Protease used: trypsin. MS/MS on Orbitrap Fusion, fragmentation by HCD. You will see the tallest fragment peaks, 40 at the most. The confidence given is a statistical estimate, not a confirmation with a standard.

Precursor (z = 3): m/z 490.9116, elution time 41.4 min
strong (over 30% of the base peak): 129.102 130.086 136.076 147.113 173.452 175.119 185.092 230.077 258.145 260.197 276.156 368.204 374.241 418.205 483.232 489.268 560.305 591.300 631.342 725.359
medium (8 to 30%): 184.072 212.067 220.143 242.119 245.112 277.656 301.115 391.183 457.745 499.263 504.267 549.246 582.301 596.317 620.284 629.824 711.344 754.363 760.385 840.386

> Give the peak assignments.
129.10 -> y1-H2O | 130.09 -> y1-NH3 | 147.11 -> y1 | 185.09 -> a2 | 230.08 -> int N[Deamidated]N | 242.12 -> b4(2+) | 260.20 -> y2 | 301.12 -> int AN[Deamidated]N | 368.20 -> int PNR | 374.24 -> y3 | 483.23 -> b4 | 489.27 -> y4 | 499.26 -> int NRVE | 549.25 -> b10(2+) | 560.31 -> y5 | 582.30 -> b5 | 596.32 -> int PNRVE | 629.82 -> y11(2+) | 631.34 -> y6 | 711.34 -> b6 | 725.36 -> int PNRVEE | 760.39 -> y7 | 840.39 -> b7

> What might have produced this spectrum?
DPNRVEEAAN[Deamidated]NLK
Probability: 90%
Runners-up: DPNRVEEAANN[Deamidated]LK - 10%
The doubt is over which residue is modified.

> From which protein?
Acetyl-coenzyme A carboxylase carboxyl transferase subunit alpha (accA, Q8RG99), residues 232 to 244.